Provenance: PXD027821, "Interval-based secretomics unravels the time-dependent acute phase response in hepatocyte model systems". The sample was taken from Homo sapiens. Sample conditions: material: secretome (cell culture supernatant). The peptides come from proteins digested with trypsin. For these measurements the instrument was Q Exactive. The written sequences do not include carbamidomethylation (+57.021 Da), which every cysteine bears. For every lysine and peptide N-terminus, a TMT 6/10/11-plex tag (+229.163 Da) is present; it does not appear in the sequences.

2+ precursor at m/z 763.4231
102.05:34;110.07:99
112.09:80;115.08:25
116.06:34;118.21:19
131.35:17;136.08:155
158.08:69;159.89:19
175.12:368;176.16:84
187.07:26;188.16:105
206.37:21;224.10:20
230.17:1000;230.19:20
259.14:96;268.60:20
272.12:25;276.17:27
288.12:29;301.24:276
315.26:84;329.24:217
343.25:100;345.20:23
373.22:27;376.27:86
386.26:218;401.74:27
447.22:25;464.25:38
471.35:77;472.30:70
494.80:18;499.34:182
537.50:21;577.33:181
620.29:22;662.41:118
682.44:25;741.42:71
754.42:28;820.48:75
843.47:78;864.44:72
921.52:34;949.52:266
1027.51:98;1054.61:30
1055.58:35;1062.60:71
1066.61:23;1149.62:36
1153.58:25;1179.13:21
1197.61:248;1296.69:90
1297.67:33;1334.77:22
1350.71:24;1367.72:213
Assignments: 175.12 (y1), 276.17 (y2), 464.25 (y4), 577.33 (y5), 864.44 (y8), 1027.51 (y9), 1197.61 (y11), 329.24 (b1), 386.26 (b2), 499.34 (b3), 662.41 (b4), 820.48 (b6), 949.52 (b7), 1062.60 (b8), 259.14 (y2-NH3), 447.22 (y4-NH3), 301.24 (a1), 471.35 (a3), 754.42 (precursor-H2O++), 187.07 (int(GE)), 288.12 (int(TGE)), 112.09 (immonium R-NH3), 136.08 (immonium Y), 230.17 (intact tag)
Possible identities:
- VGLYTGEISTTR | 0.99
PTMs: only the fixed ones
Molecular formula: C64[13C]4H113N16[15N]O22
Monoisotopic mass: 1524.8351 Da
Mass error: -2.2 ppm
Explained intensity: 68%
Precursor neutral mass: 1524.832 Da